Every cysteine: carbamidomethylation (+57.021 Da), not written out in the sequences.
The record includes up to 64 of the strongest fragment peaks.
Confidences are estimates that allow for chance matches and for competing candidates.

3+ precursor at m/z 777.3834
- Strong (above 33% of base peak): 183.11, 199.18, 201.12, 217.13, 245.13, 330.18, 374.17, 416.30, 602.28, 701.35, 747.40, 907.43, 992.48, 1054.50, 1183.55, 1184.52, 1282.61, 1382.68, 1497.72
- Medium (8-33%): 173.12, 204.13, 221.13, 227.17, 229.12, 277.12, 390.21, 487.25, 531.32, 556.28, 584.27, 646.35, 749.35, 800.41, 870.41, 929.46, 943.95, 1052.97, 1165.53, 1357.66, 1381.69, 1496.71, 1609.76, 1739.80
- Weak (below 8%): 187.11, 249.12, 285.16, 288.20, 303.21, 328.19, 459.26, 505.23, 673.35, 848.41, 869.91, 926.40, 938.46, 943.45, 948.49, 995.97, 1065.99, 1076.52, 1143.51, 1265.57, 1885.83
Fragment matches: 303.21 -> y2, 416.30 -> y3, 531.32 -> y4, 646.35 -> y5, 747.40 -> y6, 907.43 -> y7, 1054.50 -> y8, 1183.55 -> y9, 1282.61 -> y10, 1381.69 -> y11, 1496.71 -> y12, 869.91 -> y14 2+, 943.45 -> y15 2+, 201.12 -> b2, 1165.53 -> y9-H2O, 1265.57 -> y10-NH3, 183.11 -> b2-H2O, 330.18 -> b3-H2O, 217.13 -> internal FP-CO, 221.13 -> internal TF-CO, 229.12 -> internal LD, 245.13 -> internal FP, 249.12 -> internal TF, 277.12 -> internal FE, 328.19 -> internal LDV, 374.17 -> internal PFE, 487.25 -> internal PFEL, 505.23 -> internal FELD, 602.28 -> internal PFELD, 701.35 -> internal PFELDV, 1497.72 -> y12 M+1
Peptide: VTFPFELDVVEFCTDDLRK, firm
Modifications: only the fixed ones
Calculated monoisotopic mass: 2329.1300 Da
Intensity explained: 68%
Bonds covered: 14 of 18
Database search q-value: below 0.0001
Source protein: Ubiquitin carboxyl-terminal hydrolase (SMACR_06800, A0A8S8ZPZ3)
Taxon: Sordaria macrospora
Order not fixed by the main ion series: V1-T2, F3-P4, E6-L7, R18-K19

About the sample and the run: The sample analysed here came from Sordaria macrospora. The sample: strain: R19027 (wild type); genotype: wild type; genome: PRJNA391581; material: mycelium; time: 7 days; medium: BMM liquid medium; method: trypsin digestion, pH 8. Protease used: trypsin.